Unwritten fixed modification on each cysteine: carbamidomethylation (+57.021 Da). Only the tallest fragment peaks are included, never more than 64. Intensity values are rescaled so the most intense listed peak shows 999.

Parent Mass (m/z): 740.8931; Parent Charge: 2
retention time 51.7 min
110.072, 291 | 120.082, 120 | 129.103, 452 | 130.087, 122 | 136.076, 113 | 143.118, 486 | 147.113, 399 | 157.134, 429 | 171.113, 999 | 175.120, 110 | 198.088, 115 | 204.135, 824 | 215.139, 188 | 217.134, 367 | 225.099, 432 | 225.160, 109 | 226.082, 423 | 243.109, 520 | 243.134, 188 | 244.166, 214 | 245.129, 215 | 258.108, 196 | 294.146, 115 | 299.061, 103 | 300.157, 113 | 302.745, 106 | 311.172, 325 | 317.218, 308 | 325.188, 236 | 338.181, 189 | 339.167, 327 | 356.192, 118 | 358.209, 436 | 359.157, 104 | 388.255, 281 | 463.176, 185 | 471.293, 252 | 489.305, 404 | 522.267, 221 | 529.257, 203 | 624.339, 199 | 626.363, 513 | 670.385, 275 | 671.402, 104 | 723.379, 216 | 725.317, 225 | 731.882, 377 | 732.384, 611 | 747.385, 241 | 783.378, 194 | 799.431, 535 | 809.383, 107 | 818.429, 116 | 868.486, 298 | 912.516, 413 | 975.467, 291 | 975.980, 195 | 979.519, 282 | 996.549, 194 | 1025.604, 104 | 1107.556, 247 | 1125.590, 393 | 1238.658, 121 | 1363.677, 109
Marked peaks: y1 (147.113) | y2 (204.135) | y3 (317.218) | y4 (388.255) | y5 (489.305) | y6 (626.363) | y8 (868.486) | y9 (996.549) | y10 (1125.590) | b2 (243.109) | b3 (356.192) | y1-H2O (129.103) | y1-NH3 (130.087) | y5-H2O (471.293) | y9-NH3 (979.519) | b2-H2O (225.099) | b2-NH3 (226.082) | b3-H2O (338.181) | b3-NH3 (339.167) | b6-NH3 (725.317) | p-H2O²⁺ (731.882) | p-NH3²⁺ (732.384) | int(IG-CO) (143.118) | int(IG) (171.113) | int(IE-CO) (215.139) | int(IE) (243.134) | int(EQ) (258.108) | immonium H (110.072)
Possible peptides:
* QNIEQEIHTAIGK, firm, 99%
Chemical formula: C63H105N19O22
Monoisotopic mass: 1479.7682 Da
Mass error: +2.4 ppm
Share of listed intensity explained: 58%
Bond coverage: 10 of 12
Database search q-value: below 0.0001
From protein: GH07821p (mRpS22, Q9VAY9)
Location: 321-333
Protein's organism: Drosophila melanogaster
Order not fixed by the main ion series: Q1-N2, E6-I7

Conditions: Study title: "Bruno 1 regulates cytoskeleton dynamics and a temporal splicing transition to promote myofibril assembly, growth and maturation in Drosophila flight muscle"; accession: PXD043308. Organism of origin: Drosophila melanogaster. Digestion was done with trypsin. Instrument: Q Exactive HF; fragmentation: HCD.